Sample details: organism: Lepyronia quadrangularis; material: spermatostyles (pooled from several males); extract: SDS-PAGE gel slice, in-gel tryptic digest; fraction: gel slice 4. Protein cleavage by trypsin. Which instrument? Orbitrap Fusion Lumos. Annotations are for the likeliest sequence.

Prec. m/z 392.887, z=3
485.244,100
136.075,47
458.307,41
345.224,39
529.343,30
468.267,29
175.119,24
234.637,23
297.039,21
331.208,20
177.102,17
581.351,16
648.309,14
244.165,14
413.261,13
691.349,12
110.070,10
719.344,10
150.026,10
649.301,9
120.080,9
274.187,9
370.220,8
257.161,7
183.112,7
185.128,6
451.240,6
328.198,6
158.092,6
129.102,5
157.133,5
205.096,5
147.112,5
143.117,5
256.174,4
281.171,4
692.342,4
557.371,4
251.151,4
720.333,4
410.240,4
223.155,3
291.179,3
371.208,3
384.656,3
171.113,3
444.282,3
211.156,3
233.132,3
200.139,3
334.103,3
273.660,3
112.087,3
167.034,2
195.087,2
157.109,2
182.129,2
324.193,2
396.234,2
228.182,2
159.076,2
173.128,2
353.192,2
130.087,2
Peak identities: 485.244 (b4) | 136.075 (immonium Y) | 458.307 (y4) | 345.224 (y3) | 529.343 (y5) | 175.119 (y1) | 177.102 (b3-NH3(2+)) | 648.309 (b5) | 691.349 (a6) | 719.344 (b6) | 120.080 (b2-NH3(2+)) | 274.187 (y2) | 370.220 (b3) | 257.161 (y2-NH3) | 185.128 (int. AL) | 328.198 (y3-NH3) | 158.092 (y1-NH3) | 157.133 (int. AL-CO) | 143.117 (int. AV-CO) | 256.174 (b2) | 171.113 (int. AV) | 112.087 (immonium R-NH3) | 157.109 (y1-H2O) | 228.182 (a2) | 353.192 (b3-NH3)
Suggested sequence: RVNDYALAVR
Probability correct: 0.99
Mods: none | Chemical formula: C51H85N17O15 | Matched intensity: 61% | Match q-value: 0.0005 | Protein: Cytochrome c oxidase subunit 5A, mitochondrial (g.8202, A0A1B6EWA9) | Observed mass: 1175.639 Da | Order not fixed by the main ion series: R1-V2